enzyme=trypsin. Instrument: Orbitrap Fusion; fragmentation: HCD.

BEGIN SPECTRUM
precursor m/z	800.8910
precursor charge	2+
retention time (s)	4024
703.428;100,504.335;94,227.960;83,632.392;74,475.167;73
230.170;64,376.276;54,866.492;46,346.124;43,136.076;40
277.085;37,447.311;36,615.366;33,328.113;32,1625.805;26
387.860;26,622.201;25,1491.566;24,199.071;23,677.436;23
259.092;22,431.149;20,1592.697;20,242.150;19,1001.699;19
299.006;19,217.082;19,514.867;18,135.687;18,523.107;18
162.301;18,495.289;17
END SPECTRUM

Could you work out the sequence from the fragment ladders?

The precursor appears at m/z 800.8910 with charge 2+; its neutral mass is 1599.767 Da.

Here is the y series, read from the C-terminus and starting from water plus a proton (19.018):
y1 376.276: +357.258 = K(+229.16)
y2 447.311: +71.035 = A
y3 504.335: +57.024 = G
y4 632.392: +128.057 = Q
y5 703.428: +71.036 = A
y6 866.492: +163.064 = Y
MH+ exceeds the last y ion by 734.28, corresponding to a gap (residues unknown)

b series, reading in from the N-terminus, initial value a proton (1.007):
b2 217.082: +216.075 = tentatively D + T, or E + S, order unknown
b3 346.124: +129.042 = E
b4 475.167: +129.043 = E
b5 622.201: +147.034 = M(+15.99)

Between the cleavages of b 622.201 and y 866.492, by the precursor mass: 113.09 = L/I

Sequence with mass gaps: [216.075 Da]EEM(ox)LYAQGAK(tmt). L stands for leucine or isoleucine, which have the same mass.

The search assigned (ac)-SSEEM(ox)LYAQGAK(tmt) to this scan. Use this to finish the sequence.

The gap of 216.075 is (ac)-SS, calculated 216.075.
Whole peptide: calculated 1599.765 Da, measured 1599.767.

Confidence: very high
Marked peaks:
m/z 136.076: imm Y
m/z 199.071: b(2)-H2O
m/z 217.082: b(2)
m/z 230.170: cleaved tag
m/z 259.092: int(EE)
m/z 277.085: int(EM(ox))
m/z 328.113: b(3)-H2O
m/z 346.124: b(3)
m/z 376.276: y(1)
m/z 447.311: y(2)
m/z 475.167: b(4)
m/z 504.335: y(3)
m/z 615.366: y(4)-NH3
m/z 622.201: b(5)
m/z 632.392: y(4)
m/z 703.428: y(5)
m/z 866.492: y(6)